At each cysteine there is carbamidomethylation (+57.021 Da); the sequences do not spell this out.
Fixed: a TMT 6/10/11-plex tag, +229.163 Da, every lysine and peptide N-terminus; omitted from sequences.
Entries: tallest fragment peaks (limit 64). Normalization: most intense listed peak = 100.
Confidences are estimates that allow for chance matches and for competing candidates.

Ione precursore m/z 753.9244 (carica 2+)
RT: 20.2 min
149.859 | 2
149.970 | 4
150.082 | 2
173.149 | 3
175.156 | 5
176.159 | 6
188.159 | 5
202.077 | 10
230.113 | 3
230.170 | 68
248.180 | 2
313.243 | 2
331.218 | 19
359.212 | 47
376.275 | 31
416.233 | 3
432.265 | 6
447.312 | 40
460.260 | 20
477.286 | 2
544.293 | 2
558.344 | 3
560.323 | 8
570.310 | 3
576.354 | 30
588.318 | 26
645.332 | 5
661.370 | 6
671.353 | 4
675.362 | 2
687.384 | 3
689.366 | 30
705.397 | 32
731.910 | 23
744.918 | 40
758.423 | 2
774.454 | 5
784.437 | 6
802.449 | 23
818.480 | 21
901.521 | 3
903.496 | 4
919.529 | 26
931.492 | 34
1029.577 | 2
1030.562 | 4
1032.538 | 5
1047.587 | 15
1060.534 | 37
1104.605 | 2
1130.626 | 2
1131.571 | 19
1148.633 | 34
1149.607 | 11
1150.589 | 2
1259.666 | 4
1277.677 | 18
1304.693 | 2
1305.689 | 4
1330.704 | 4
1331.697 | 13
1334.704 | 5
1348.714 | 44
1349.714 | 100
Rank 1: ETQTLEEAK
Match probability: 0.99
PTMs: only the fixed ones
Molecular formula: C59[13C]8H113N13[15N]2O23
Intensity explained: 70%
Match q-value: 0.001
From protein: Insulinase family protein (EU348_11810, A0A411DN86)
Protein positions: 383-391
Neutral mass: 1505.834 Da
Interpreted peaks: {"cleaved tag": 230.17, "b1": 359.21, "parent-H2O 2+": 744.92, "y2": 447.31, "b7": 1060.53, "b6": 931.49, "y8": 1148.63, "y4": 705.40, "y1": 376.28, "y3": 576.35, "b4": 689.37, "b3": 588.32, "y6": 919.53, "b5": 802.45, "y5": 818.48, "b2": 460.26, "a1": 331.22, "b8": 1131.57, "y7": 1047.59, "a3": 560.32, "a2": 432.27, "a4": 661.37, "b5-H2O": 784.44, "a7": 1032.54, "a5": 774.45, "a6": 903.50, "b4-H2O": 671.35, "y7-NH3": 1030.56, "y3-H2O": 558.34, "y4-H2O": 687.38, "y6-H2O": 901.52, "internal TQ": 230.11, "b3-H2O": 570.31, "y8-H2O": 1130.63, "y7-H2O": 1029.58}

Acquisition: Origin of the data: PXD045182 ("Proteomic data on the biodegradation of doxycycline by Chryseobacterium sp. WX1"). Sample source (organism): Chryseobacterium sp. P567. Cells lysed in 8 M urea/1% SDS with sonication, BCA quantified, reduced, alkylated, digested; peptides TMT-labelled, pooled, fractionated by high-pH C18 UPLC; fractions analysed on Orbitrap Exploris 480. Sample conditions: strain: WX1; material: cells; time: 24 h; medium: doxycycline degradation medium. Digestion enzyme: trypsin. Instrument used: Orbitrap Exploris 480. Fragmentation used: HCD.